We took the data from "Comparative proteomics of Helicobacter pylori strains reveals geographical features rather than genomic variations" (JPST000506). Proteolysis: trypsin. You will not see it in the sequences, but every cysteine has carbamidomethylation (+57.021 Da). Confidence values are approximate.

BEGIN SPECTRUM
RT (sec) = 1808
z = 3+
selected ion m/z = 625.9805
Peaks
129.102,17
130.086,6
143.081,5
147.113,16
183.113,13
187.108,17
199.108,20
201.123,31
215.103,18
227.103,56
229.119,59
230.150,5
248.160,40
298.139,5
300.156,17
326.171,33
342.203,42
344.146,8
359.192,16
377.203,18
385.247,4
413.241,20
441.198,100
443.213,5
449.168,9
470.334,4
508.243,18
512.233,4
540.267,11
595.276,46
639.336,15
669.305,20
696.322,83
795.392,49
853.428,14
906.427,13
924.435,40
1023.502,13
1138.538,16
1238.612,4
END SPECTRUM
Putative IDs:
1) LDLAPEVDVEVTSMETK - confident, 99%
Modifications: none
Elemental formula: C80H134N18O31S
Intensity explained: 97%
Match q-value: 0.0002
Order taken from the database: L1-D2, P5-E6
Peak annotations: [(441.198, "int PEVD"), (696.322, "y6"), (229.119, "b2"), (227.103, "int PE"), (795.392, "y7"), (595.276, "y5"), (342.203, "b3"), (248.160, "y2"), (924.435, "y8"), (326.171, "int PEV"), (201.123, "a2"), (413.241, "b4"), (669.305, "int PEVDVE"), (199.108, "int PE-CO"), (377.203, "y3"), (508.243, "y4"), (215.103, "int VD"), (187.108, "int VD-CO"), (129.102, "y1-H2O"), (300.156, "int DLA"), (147.113, "y1"), (1138.538, "y10"), (359.192, "y3-H2O"), (639.336, "b6"), (853.428, "b8"), (906.427, "y8-H2O"), (1023.502, "y9"), (540.267, "int PEVDV"), (449.168, "int TSME"), (344.146, "int EVD"), (130.086, "y1-NH3"), (298.139, "y5²⁺"), (443.213, "int EVDV"), (230.150, "y2-H2O"), (385.247, "a4")]